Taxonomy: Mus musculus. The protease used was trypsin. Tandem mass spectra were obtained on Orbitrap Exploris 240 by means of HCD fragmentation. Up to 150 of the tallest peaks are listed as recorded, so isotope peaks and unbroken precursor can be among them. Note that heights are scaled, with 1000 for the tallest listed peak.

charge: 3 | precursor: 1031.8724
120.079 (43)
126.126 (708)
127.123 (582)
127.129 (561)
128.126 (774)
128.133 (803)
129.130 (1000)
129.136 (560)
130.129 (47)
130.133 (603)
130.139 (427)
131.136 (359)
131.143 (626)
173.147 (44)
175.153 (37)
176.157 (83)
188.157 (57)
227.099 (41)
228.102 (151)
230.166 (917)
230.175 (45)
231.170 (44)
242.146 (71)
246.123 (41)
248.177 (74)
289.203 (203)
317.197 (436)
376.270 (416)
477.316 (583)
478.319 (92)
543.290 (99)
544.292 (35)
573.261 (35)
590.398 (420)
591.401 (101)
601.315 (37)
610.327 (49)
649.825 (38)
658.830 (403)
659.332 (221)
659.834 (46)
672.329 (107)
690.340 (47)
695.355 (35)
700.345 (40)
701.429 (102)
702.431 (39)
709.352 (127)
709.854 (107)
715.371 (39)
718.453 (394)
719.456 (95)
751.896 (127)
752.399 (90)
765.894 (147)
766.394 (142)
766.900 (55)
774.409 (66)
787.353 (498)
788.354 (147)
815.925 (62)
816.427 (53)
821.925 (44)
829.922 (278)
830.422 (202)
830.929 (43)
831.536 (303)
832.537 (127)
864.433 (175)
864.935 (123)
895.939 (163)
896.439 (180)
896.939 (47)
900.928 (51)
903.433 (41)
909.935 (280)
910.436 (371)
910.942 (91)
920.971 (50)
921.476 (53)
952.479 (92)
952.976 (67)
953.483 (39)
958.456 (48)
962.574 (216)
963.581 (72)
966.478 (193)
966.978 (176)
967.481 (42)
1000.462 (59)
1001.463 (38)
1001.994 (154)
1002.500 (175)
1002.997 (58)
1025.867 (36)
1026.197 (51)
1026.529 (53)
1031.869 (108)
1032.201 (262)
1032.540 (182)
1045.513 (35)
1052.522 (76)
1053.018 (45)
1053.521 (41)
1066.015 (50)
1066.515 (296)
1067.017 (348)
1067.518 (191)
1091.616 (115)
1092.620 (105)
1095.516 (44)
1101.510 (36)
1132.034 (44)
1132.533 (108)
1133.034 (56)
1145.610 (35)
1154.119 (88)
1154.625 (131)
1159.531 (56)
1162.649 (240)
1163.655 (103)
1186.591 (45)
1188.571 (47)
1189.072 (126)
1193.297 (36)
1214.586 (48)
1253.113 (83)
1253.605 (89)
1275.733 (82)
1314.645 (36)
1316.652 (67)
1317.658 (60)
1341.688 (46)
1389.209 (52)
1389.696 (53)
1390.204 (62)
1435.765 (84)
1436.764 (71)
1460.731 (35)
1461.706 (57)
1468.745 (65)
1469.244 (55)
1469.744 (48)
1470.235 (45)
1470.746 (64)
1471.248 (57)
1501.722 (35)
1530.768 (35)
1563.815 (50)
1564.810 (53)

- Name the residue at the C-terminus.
  Residue: lysine (K).

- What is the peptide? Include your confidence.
  - (+229.16)-SPEEDGK(+229.16)DTLQC(+57.02)IAEMLQITK(+229.16) [very strong, 99%]

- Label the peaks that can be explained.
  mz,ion
126.126,reporter ion
127.123,reporter ion
127.129,reporter ion
128.126,reporter ion
128.133,reporter ion
129.130,reporter ion
129.136,reporter ion
130.129,reporter ion
130.133,reporter ion
130.139,reporter ion
131.136,reporter ion
131.143,reporter ion
227.099,internal PE
230.166,intact tag
231.170,intact tag isotope
242.146,internal LQ
289.203,a1
317.197,b1
376.270,y1
477.316,y2
478.319,y2 isotope
543.290,b3
544.292,b3 isotope
590.398,y3
591.401,y3 isotope
601.315,b7++
649.825,b8-H2O++
658.830,b8++
659.332,b8++ isotope
659.834,b8++ 2nd isotope
672.329,b4
700.345,b9-H2O++
701.429,y4-NH3
702.431,y4-NH3 isotope
709.352,b9++
709.854,b9++ isotope
718.453,y4
719.456,y4 isotope
765.894,b10++
766.394,b10++ isotope
766.900,b10++ 2nd isotope
787.353,b5
788.354,b5 isotope
829.922,b11++
830.422,b11++ isotope
830.929,b11++ 2nd isotope
831.536,y5
832.537,y5 isotope
900.928,b12-H2O++
909.935,b12++
910.436,b12++ isotope
910.942,b12++ 2nd isotope
962.574,y6
963.581,y6 isotope
966.478,b13++
966.978,b13++ isotope
967.481,b13++ 2nd isotope
1001.994,b14++
1002.500,b14++ isotope
1002.997,b14++ 2nd isotope
1025.867,parent-H2O+++
1026.197,parent-H2O+++ isotope
1026.529,parent-H2O+++ 2nd isotope
1031.869,parent+++
1032.201,parent+++ isotope
1032.540,parent+++ 2nd isotope
1066.515,b15++
1067.017,b15++ isotope
1067.518,b15++ 2nd isotope
1091.616,y7
1092.620,y7 isotope
1132.034,b16++
1132.533,b16++ isotope
1133.034,b16++ 2nd isotope
1145.610,y16-NH3++
1154.119,y16++
1154.625,y16++ isotope
1162.649,y8
1163.655,y8 isotope
1188.571,b17++
1189.072,b17++ isotope
1275.733,y9
1316.652,b8
1317.658,b8 isotope
1389.209,y20++
1435.765,y10
1436.764,y10 isotope
1530.768,b10
1563.815,y11
1564.810,y11 isotope

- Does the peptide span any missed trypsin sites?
  After K7; 1 in total.